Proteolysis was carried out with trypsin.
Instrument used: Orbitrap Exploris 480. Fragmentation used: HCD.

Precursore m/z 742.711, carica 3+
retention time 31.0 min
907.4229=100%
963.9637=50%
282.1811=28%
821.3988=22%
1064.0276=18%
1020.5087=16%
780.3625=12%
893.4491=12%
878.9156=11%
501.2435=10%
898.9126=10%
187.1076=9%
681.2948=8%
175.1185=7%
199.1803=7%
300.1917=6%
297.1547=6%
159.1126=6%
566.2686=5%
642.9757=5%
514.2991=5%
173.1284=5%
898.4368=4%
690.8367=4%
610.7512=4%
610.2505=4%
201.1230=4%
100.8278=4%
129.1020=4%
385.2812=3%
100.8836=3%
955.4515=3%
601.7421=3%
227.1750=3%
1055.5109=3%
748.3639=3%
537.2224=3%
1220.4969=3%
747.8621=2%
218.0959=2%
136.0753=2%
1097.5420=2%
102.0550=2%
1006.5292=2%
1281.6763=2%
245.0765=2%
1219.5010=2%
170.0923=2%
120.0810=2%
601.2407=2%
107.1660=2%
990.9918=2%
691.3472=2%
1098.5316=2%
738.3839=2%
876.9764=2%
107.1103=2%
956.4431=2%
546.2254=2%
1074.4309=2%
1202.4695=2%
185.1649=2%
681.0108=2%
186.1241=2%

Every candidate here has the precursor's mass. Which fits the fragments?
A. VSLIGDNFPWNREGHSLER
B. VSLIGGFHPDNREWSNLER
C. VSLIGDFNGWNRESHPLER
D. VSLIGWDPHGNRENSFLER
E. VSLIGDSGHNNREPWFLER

Candidate C. Ion types: b and y; matched: 11 for A, 8 for B, 13 for C, 8 for D and 9 for E.

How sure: 0.99
Labelled peaks:
* 907.4229 = y15++
* 963.9637 = y16++
* 282.1811 = b3-H2O
* 821.3988 = y13++
* 1064.0276 = y18++
* 1020.5087 = y17++
* 878.9156 = y14++
* 898.9126 = y15-NH3++
* 187.1076 = b2
* 175.1185 = y1
* 199.1803 = internal LI-CO
* 300.1917 = b3
* 159.1126 = a2
* 642.9757 = y16+++
* 514.2991 = y4
* 173.1284 = internal SL-CO
* 690.8367 = y11++
* 201.1230 = internal SL
* 955.4515 = y16-NH3++
* 227.1750 = internal LI
* 1055.5109 = y18-NH3++
* 748.3639 = y12++ isotope
* 747.8621 = y12++
* 102.0550 = imm(E)
* 120.0810 = imm(F)
* 738.3839 = y6